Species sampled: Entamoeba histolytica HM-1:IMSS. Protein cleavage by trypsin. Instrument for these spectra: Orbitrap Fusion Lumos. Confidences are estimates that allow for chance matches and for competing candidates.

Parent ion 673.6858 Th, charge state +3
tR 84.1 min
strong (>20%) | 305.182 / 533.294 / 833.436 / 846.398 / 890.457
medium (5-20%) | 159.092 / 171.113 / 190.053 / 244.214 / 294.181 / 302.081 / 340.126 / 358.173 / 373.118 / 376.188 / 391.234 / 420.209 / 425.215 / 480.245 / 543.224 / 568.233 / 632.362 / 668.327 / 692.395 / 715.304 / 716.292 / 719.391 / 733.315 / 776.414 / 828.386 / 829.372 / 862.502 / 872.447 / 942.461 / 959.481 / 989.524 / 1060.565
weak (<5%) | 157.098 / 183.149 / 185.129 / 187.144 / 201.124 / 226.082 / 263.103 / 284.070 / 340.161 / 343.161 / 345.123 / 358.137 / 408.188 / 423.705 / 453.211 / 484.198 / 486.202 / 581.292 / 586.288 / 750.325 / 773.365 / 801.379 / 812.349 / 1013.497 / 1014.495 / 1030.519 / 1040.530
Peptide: ENNIDFLLAVGGGSVIDGTK
Estimated probability: 0.99
Could also be: none
Modified residues: none
Error: +1.7 ppm
Explained intensity: 69%
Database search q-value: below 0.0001
Taxon: Entamoeba histolytica
Precursor neutral mass: 2018.036 Da
Residues whose order the peaks leave open: E1-N3, I4-F6, G18-K20
Fragment ions:
157.098,int VG
171.113,int AV
185.129,int LA
226.082,b2-H2O
263.103,int DF
305.182,y3
340.126,b3-H2O
343.161,int NID
358.137,b3
376.188,int IDF
420.209,y4
453.211,b4-H2O
533.294,y5
568.233,b5-H2O
632.362,y6
715.304,b6-H2O
716.292,b6-NH3
719.391,y7
733.315,b6
776.414,y8
828.386,b7-H2O
829.372,b7-NH3
833.436,y9
846.398,b7
872.447,y10-H2O
890.457,y10
942.461,b8-NH3
959.481,b8
989.524,y11
1013.497,b9-NH3
1014.495,b9-NH3 isotope
1030.519,b9
1060.565,y12